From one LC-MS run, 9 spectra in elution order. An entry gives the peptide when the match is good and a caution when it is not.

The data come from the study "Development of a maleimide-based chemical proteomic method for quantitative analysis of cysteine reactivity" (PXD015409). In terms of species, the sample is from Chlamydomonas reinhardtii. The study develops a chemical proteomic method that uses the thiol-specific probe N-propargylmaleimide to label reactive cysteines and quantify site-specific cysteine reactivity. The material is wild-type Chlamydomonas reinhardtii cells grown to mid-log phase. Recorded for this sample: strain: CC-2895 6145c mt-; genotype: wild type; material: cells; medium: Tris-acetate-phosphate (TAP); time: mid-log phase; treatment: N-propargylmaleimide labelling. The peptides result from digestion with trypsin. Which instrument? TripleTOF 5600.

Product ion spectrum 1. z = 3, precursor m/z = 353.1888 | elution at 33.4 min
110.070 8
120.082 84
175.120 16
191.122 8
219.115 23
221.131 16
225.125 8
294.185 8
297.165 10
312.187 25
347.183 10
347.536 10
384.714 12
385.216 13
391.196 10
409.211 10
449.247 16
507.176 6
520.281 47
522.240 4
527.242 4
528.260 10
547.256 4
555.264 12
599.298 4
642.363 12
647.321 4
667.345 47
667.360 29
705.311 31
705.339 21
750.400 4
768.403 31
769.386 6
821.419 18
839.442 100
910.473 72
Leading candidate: FAATFAHHR (very likely)
Precursor error: +18.1 ppm
Intensity explained: 70%
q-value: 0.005
Source protein: Uncharacterized protein (CHLRE_07g332050v5, A0A2K3DJY1)
Protein positions: 120-128
Protein's organism: Chlamydomonas reinhardtii
Marked peaks:
839.442 y7
120.082 imm(F)
910.473 y8
520.281 y4
667.345 y5
768.403 y6
312.187 y2
219.115 b2
821.419 y7-18
449.247 y3
175.120 y1
391.196 b4
347.183 precursor-18^3
110.070 imm(H)
191.122 a2
225.125 y3^2
750.400 y6-18

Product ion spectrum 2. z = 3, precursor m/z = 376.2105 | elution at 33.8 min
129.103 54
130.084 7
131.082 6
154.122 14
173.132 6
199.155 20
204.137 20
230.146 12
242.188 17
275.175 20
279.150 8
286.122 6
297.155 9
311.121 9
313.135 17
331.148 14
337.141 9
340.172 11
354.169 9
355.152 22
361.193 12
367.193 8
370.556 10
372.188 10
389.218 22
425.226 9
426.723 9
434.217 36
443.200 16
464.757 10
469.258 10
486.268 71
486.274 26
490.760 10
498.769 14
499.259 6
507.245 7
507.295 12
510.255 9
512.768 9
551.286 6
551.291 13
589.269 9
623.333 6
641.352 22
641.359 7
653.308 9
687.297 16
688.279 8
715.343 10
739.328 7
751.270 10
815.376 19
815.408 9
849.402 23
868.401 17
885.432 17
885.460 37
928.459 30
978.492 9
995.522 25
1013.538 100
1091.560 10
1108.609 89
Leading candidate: unidentified

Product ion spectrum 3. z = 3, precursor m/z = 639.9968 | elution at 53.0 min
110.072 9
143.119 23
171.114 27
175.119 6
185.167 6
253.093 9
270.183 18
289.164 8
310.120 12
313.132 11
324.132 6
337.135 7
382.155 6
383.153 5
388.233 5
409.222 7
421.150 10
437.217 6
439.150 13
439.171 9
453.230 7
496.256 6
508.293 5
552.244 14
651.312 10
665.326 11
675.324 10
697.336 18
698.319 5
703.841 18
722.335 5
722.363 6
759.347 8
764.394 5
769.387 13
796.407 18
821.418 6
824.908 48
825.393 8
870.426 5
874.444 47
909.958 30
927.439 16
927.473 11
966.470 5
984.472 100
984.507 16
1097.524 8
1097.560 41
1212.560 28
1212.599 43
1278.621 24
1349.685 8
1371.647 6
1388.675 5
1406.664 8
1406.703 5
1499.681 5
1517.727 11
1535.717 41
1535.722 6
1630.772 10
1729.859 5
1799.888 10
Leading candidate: unidentified

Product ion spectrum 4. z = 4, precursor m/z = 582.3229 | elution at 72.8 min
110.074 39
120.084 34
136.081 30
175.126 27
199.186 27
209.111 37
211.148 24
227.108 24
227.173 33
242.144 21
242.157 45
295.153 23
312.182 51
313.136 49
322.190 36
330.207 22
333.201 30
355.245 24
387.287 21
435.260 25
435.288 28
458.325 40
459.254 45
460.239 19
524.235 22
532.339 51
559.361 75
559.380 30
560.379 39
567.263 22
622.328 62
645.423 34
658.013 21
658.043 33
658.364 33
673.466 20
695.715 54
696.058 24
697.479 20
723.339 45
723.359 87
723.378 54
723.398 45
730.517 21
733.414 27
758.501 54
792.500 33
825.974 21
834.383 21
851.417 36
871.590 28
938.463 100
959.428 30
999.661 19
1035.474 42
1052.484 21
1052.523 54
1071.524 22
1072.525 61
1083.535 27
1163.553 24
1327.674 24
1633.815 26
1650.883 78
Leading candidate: GALLLAHPLLFQNSQTYFHR (very likely)
Precursor error: +10.4 ppm
Intensity explained: 40%
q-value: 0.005
Source protein: Transcriptional regulator (CHLRE_03g189700v5, A8IRU3)
Protein positions: 124-143
Protein's organism: Chlamydomonas reinhardtii
Marked peaks:
938.463 y7
723.359 y5
1650.883 y13
622.328 y4
695.715 y17^3
312.182 y2
242.157 b3
459.254 y3
1035.474 y8-17
110.074 imm(H)
322.190 int LAH
851.417 y6
120.084 imm(F)
733.414 y18^3
1633.815 y13-17
1163.553 y9-17
355.245 b4
295.153 y2-17
834.383 y6-17
658.013 y16^3
1052.484 y8
999.661 b10

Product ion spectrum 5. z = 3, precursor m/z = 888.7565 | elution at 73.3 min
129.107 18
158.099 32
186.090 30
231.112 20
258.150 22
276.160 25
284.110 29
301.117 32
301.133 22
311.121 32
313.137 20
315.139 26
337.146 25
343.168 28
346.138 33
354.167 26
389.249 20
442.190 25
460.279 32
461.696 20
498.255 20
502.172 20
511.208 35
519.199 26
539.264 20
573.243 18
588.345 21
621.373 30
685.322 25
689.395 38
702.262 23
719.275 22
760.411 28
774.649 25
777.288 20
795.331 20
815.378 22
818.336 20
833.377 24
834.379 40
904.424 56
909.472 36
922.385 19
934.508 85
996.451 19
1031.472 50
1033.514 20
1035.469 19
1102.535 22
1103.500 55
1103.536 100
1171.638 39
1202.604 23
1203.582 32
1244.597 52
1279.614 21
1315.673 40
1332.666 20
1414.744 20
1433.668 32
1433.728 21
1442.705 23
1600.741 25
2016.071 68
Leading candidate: no confident match

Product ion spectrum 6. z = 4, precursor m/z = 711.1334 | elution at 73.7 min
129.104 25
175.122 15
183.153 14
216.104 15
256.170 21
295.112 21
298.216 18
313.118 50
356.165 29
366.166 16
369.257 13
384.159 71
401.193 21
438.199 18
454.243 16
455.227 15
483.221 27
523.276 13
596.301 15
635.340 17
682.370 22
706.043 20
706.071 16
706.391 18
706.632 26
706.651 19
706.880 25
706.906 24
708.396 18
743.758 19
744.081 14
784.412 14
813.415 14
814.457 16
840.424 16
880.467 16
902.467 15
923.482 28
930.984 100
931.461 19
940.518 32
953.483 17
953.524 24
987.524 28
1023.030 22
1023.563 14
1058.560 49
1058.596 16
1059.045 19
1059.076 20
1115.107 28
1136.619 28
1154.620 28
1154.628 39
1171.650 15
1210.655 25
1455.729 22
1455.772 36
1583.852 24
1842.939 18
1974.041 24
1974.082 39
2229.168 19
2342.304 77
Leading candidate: QSNAVLLAAIGGYKWDTLPSAQRPER (near certain)
Precursor error: +3.9 ppm
Intensity explained: 60%
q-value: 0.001
Source protein: 3-isopropylmalate dehydrogenase (CHLRE_07g325400v5, A8I7N8)
Protein positions: 105-130
Protein's organism: Chlamydomonas reinhardtii
Marked peaks:
930.984 y16^2
2342.304 y21
384.159 b4-17
313.118 b3-17
1058.560 y19^2
1154.628 y10
940.518 y8
987.524 y17^2
1136.619 y10-18
923.482 y8-17
1115.107 y20^2
483.221 b5-17
706.632 precursor-18^4
706.880 precursor-17^4
1974.041 y17
1583.852 y13
682.370 y18^3
1023.030 y18^2
1455.729 y12
256.170 int LAA
706.043 y19^3
2229.168 y20
1842.939 y16-18
298.216 int LLA
635.340 y11^2
814.457 y22^3
902.467 y15^2
1171.650 y21^2
175.122 y1
216.104 b2
596.301 b6-17
369.257 int LLAA

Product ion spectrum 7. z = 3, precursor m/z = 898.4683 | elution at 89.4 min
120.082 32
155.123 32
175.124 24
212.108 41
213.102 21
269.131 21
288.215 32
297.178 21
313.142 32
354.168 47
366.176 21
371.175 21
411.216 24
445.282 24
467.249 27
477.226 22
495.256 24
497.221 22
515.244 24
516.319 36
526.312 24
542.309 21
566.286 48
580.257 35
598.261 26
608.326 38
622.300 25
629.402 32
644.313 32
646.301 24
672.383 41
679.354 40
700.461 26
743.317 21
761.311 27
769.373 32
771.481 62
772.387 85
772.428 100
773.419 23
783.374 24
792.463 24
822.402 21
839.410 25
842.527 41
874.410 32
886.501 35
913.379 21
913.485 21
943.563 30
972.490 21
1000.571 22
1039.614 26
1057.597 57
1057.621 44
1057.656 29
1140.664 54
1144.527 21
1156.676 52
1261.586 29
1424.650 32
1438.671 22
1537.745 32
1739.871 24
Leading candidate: VMQGTFPMHMTYIVGGTAAALAQAVK (very likely)
Precursor error: +10.8 ppm
Intensity explained: 30%
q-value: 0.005
Source protein: Uncharacterized protein (CHLRE_08g382950v5, A8IZ27)
Protein positions: 45-70
Protein's organism: Chlamydomonas reinhardtii
Marked peaks:
771.481 y8
1057.597 y12
1156.676 y13
842.527 y9
516.319 y5
120.082 imm(F)
629.402 y6
769.373 b13^2
1424.650 b12
874.410 b8-18
943.563 y10
761.311 int PMHMTY
1039.614 y12-18
646.301 b6-18
445.282 y4
515.244 b9^2
1000.571 y11
213.102 b2-18

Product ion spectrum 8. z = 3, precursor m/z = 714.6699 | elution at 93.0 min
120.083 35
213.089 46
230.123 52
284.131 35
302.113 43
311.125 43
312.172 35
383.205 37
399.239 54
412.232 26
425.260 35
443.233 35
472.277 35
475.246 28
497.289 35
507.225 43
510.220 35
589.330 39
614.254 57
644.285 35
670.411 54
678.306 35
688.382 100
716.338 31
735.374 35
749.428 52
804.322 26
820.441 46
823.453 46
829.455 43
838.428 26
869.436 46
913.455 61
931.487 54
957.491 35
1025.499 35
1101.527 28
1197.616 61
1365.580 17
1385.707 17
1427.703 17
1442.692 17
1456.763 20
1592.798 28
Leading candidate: none found

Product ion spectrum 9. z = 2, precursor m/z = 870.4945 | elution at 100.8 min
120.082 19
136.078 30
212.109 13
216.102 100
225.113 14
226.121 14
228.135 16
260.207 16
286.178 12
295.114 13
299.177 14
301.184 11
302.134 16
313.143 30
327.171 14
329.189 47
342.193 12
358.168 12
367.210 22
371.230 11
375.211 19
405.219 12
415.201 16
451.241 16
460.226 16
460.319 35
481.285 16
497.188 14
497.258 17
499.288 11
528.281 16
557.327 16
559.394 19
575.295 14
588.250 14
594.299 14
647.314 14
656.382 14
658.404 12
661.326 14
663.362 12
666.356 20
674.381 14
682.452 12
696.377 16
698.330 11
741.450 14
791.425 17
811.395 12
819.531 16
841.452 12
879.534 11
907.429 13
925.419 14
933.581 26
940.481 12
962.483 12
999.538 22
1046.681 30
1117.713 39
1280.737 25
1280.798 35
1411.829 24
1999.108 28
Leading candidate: TNIMYAINFLVSLLK (near certain)
Precursor error: +3.0 ppm
Intensity explained: 38%
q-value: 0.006
Marked peaks:
216.102 b2
329.189 b3
1117.713 y10
460.319 y4
136.078 imm(Y)
1046.681 y9
933.581 y8
1280.737 y11
1411.829 y12
120.082 imm(F)
559.394 y5
460.226 b4
819.531 y7
299.177 int AIN
301.184 a3